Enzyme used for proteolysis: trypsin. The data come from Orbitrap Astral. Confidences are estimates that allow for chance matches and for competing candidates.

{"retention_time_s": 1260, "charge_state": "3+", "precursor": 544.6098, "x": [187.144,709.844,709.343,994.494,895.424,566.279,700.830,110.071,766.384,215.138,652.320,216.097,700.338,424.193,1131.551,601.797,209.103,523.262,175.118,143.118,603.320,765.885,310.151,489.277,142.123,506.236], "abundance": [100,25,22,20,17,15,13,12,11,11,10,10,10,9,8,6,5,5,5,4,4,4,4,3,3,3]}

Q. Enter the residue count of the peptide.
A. Its length is 14 residues.

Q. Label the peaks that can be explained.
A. y1 at 175.12; y4 at 489.28; y5 at 603.32; y6 at 766.38; y7 at 895.42; y8 at 994.49; y9 at 1131.55; y9++ at 566.28; y10++ at 601.80; y11++ at 652.32; y12++ at 709.34; y13++ at 765.89; b2 at 215.14; y12-H2O++ at 700.34; y12-NH3++ at 700.83; a2 at 187.14; int AH at 209.10; int NT at 216.10; int TAH at 310.15; int NTAH at 424.19; immonium H at 110.07; y12++ isotope at 709.84

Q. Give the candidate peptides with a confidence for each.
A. TINTAHVEYNSNIR (confidence 0.99)

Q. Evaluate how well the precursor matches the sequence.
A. The mass error is +0.8 ppm, as the calculated m/z is 544.6094.

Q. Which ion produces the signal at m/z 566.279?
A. The ion at m/z 566.279 is y9++, corresponding to the last 9 residues (HVEYNSNIR), charge 2+.

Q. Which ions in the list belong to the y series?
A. y1, y4, y5, y6, y7, y8, y9, y10, y11, y12 and y13.

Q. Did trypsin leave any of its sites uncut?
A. None present.